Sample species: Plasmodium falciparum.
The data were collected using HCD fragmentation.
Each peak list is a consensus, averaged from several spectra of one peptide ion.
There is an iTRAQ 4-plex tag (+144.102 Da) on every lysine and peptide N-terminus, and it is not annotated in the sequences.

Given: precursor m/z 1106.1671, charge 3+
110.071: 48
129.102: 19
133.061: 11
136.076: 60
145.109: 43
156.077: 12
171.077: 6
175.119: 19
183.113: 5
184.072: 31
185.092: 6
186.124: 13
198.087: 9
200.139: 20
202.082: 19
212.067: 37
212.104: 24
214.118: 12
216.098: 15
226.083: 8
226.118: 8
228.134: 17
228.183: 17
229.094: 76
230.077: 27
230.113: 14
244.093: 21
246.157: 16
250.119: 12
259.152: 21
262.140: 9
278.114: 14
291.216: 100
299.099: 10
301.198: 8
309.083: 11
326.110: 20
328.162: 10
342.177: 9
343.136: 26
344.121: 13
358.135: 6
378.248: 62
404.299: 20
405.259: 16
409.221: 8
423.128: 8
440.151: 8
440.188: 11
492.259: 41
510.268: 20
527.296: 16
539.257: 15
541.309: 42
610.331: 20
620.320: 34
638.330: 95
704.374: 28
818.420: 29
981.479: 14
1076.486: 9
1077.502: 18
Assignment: TYTQPNNNVNSGNNNVEDDTYNYYSK [90%]
Modified residues: only the fixed ones
Chemical formula: C135[13C]6H206N38[15N]2O53
Calculated mass: 3315.4796 Da
Intensity explained: 66%
Backbone bonds with an ion: 11 of 25
Ions assigned: y1 at 291.216 | b4 at 638.330 | int NN at 229.094 | y2 at 378.248 | imm(Y) at 136.076 | tag ion at 145.109 | y3 at 541.309 | b3-H2O at 492.259 | b4-H2O at 620.320 | int NS-H2O at 184.072 | y5 at 818.420 | y4 at 704.374 | int NNN at 343.136 | int PN at 212.104 | a4 at 610.331 | b3 at 510.268 | int NS at 202.082 | b8 at 1077.502 | b1 at 246.157 | int PNNNV at 539.257 | y6 at 981.479 | int YN at 278.114 | int TQ at 230.113 | int NV-CO at 186.124 | int NV at 214.118 | int YN-CO at 250.119 | int PNNN at 440.188 | int NNV at 328.162 | b2 at 409.221 | int QP at 226.118